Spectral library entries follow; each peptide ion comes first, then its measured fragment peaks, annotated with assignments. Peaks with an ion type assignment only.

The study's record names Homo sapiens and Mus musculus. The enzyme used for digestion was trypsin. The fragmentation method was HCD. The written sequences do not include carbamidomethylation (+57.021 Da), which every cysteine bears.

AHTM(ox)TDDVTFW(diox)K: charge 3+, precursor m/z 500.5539
110.071 209 imm. H
120.081 999 imm. F
129.102 390 y1-18
130.086 242 y1-17
147.113 410 y1
159.092 139 imm. W
201.123 152 int(VT)
209.103 449 b2
217.082 87 int(TD)
221.128 148 int(TF-28)
249.124 120 int(TF)
310.152 199 b3
348.153 211 y2-17
365.182 272 y2
457.189 105 b4
512.248 291 y3
613.300 611 y4
712.370 88 y5
724.294 83 b7-64
770.274 92 b7-18
788.289 474 b7
827.396 106 y6
Assignment confidence: probable